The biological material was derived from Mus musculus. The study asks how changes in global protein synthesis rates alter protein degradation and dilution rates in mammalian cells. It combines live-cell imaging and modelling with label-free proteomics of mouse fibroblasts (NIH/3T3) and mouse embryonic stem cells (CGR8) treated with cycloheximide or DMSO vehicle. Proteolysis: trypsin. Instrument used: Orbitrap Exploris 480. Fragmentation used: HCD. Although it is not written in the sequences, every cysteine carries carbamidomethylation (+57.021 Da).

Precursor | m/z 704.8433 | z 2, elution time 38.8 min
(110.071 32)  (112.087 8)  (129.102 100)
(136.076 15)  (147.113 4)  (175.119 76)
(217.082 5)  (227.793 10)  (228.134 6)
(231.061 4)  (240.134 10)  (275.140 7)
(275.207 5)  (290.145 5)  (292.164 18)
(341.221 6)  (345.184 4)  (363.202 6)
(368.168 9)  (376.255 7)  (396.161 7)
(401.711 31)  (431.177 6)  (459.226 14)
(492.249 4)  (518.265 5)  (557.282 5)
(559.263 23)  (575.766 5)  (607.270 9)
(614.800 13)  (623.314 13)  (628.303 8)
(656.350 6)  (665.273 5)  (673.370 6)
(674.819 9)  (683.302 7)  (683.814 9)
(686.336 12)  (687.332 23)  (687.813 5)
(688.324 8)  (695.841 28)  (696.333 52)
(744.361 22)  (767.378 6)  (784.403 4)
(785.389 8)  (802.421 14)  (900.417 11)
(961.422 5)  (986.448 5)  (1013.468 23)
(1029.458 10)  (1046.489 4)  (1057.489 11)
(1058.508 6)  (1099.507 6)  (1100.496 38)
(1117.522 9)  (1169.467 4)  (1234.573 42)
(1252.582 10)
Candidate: YKAEDEVQRDR
P(correct): 99%
PTMs: none; Formula: C58H93N19O22; Calculated monoisotopic mass: 1407.6743 Da; Cleavages seen: 8 of 10; Order not shown by the fragments: V7-R9
Peak annotations: y1 (175.119) | precursor-NH3^2 (696.333) | b10 (1234.573) | y9-NH3 (1100.496) | y6^2 (401.711) | precursor-H2O^2 (695.841) | y9^2 (559.263) | b2 (292.164) | imm(Y) (136.076) | y6 (802.421) | y7^2 (459.226) | y10^2 (623.314) | y10-NH3^2 (614.800) | y7-NH3 (900.417) | y8-NH3 (1029.458) | y9 (1117.522) | b5 (607.270) | imm(R-NH3) (112.087) | y6-NH3 (785.389) | b2-NH3 (275.140) | y5-NH3 (656.350) | b3 (363.202) | internal-VQ (228.134) | y5 (673.370) | y9-H2O (1099.507) | y2 (290.145) | y4-NH3 (557.282) | y6-H2O (784.403) | b4 (492.249) | y8 (1046.489)